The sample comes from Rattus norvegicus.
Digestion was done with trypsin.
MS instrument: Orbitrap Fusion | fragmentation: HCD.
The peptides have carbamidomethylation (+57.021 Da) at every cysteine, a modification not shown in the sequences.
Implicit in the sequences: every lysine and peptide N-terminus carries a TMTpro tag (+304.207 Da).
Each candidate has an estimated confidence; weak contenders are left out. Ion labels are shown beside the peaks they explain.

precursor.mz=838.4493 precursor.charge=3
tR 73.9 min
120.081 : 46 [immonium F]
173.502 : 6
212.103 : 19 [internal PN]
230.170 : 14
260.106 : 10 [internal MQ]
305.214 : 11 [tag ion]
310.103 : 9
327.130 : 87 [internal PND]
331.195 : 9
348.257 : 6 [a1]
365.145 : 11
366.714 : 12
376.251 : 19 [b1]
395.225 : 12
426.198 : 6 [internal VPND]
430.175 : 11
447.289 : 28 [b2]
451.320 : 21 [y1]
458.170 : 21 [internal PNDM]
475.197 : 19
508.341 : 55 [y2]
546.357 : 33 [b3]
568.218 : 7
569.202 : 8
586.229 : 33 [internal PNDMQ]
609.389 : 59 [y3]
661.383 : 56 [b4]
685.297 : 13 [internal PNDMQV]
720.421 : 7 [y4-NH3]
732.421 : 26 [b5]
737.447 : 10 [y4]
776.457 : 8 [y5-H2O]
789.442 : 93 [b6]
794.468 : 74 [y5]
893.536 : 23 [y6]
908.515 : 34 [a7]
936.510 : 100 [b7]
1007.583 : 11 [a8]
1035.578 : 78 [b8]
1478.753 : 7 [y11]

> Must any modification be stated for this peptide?
Modifications to report: none.

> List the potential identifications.
AAVDAGFVPNDMQVGQTGK, 99%

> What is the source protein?
Electron transfer flavoprotein subunit alpha, mitochondrial (Etfa, P13803), residues 250 to 268.

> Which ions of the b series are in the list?
b1, b2, b3, b4, b5, b6, b7 and b8.

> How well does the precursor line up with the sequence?
The calculated m/z comes out at 838.4486, for an error of +0.8 ppm.